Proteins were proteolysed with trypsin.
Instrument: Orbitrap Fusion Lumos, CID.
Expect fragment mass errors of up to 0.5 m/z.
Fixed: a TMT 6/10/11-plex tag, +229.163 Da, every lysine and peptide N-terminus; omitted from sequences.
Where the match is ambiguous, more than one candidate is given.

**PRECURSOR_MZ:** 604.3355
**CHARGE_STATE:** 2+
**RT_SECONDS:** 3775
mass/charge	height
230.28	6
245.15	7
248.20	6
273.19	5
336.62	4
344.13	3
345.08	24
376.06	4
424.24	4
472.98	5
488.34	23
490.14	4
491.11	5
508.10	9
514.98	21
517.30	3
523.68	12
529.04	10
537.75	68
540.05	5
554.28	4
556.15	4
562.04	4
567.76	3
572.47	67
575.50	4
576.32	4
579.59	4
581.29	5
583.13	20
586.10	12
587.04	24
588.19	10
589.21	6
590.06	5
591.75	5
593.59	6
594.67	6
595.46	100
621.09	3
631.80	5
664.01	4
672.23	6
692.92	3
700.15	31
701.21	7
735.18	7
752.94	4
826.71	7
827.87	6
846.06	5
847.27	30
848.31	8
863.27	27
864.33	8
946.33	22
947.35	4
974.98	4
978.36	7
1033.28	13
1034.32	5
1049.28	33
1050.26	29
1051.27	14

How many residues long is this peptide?
The peptide has 8 residues.

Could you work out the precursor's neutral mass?
Neutral mass: 1206.656 Da; formula: (m/z − 1.00728) × 2.

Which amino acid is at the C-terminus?
R = arginine.

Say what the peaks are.
508.10 = y4, 621.09 = y5, 735.18 = y6, 863.27 = y7, 345.08 = b1, 472.98 = b2, 587.04 = b3, 700.15 = b4, 847.27 = b5, 946.33 = b6, 1033.28 = b7, 490.14 = y4-H2O, 491.11 = y4-NH3, 672.23 = a4, 595.46 = p-H2O(2+), 588.19 = b3 M+1, 701.21 = b4 M+1, 848.31 = b5 M+1, 864.33 = y7 M+1, 947.35 = b6 M+1, 1034.32 = b7 M+1

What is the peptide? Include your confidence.
1. DQNIFVSR (confident)

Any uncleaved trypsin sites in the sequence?
Zero missed sites.

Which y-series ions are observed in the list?
y4, y5, y6 and y7.

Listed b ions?
b1, b2, b3, b4, b5, b6 and b7.